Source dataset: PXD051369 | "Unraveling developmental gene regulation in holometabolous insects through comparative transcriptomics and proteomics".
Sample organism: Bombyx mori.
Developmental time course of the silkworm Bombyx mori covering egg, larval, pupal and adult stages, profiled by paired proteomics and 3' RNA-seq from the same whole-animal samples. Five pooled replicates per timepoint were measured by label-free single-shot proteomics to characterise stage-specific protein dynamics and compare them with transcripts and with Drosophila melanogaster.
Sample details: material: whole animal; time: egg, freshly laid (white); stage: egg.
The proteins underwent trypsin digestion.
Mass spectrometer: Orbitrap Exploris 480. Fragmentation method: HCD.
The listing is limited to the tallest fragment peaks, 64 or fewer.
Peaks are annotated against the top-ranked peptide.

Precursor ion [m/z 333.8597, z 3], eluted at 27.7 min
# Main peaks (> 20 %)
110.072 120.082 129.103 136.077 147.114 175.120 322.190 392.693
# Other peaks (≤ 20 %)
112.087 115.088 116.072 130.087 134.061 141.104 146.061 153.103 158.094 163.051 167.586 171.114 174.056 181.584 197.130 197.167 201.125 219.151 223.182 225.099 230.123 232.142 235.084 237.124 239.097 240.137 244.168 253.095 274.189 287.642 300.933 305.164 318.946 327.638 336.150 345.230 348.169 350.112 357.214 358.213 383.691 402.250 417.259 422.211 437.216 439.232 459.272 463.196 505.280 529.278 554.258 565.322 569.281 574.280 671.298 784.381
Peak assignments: y1 at 175.12 | y2 at 274.19 | y3 at 345.23 | y4 at 459.27 | b3 at 357.21 | y1-NH3 at 158.09 | y5-NH3 at 529.28 | R-NH3 immonium at 112.09
Peptide call: KDLPSNAVR
Estimated probability: 0.90
Mods: none
Molecular formula: C42H74N14O14
Error: +6.4 ppm
Explained intensity: 13%
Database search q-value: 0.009